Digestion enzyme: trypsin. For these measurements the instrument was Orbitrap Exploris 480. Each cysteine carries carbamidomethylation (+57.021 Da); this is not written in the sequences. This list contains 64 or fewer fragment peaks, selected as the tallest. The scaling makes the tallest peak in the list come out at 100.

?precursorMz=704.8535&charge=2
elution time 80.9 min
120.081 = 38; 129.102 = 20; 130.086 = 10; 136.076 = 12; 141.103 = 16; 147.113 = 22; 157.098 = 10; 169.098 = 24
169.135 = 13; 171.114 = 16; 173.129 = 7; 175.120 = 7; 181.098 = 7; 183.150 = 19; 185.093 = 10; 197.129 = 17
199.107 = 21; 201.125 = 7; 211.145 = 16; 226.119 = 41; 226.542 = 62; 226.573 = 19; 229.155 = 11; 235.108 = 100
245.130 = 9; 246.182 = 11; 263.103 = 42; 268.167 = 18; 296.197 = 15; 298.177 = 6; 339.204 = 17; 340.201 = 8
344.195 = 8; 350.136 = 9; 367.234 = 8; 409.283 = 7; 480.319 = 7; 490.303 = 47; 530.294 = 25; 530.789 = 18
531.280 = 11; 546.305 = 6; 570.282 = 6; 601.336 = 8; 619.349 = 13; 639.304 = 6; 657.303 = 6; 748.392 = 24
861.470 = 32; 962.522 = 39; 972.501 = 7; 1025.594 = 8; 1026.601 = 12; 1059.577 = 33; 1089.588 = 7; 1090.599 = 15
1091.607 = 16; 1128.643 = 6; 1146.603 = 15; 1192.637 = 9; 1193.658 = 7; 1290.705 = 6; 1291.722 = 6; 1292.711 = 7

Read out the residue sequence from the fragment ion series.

Charge 2+ and m/z 704.8535 put the neutral mass of the precursor at 1407.692 Da.

The y-ion series, read from the C-terminus, with a start of 19.018 (water plus a proton):
y1 147.113: +128.095 = K
y2 246.182: +99.069 = V
y4 490.303: +244.121 = a mass that would fit F + P, or L/I + M
y5 619.349: +129.046 = E
y6 748.392: +129.043 = E
y7 861.470: +113.078 = L/I
y8 962.522: +101.052 = T
y9 1059.577: +97.055 = P
y10 1146.603: +87.026 = S
The gap from the last y ion to the whole peptide (MH+) is 262.10, which corresponds to a mass that would fit D + F, or M + M

From a start of one proton (1.007), the b ions read from the N-terminal end:
b2 263.103: +262.096 = a mass that would fit D + F, or M + M
b3 350.136: +87.033 = S

That gives {262.096}SPTLEE{244.121}VK; these steps do not settle the rest. Each L may be isoleucine.

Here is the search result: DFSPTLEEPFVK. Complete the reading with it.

- DF: calculated 262.095, observed 262.096
- PF: calculated 244.121, observed 244.121
Total: 1407.692 Da calculated, 1407.692 Da from the precursor.

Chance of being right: 0.99
Ion assignments:
mz,ion
120.081,imm(F)
129.102,y1-H2O
130.086,y1-NH3
147.113,y1
157.098,int. SP-CO
171.114,int. PT-CO
181.098,int. PT-H2O
185.093,int. SP
199.107,int. PT
229.155,y2-NH3
235.108,a2
245.130,int. PF
246.182,y2
263.103,b2
344.195,int. PFV
350.136,b3
490.303,y4
530.294,y9^2+
570.282,int. PTLEE
601.336,y5-H2O
619.349,y5
748.392,y6
861.470,y7
962.522,y8
1059.577,y9
1146.603,y10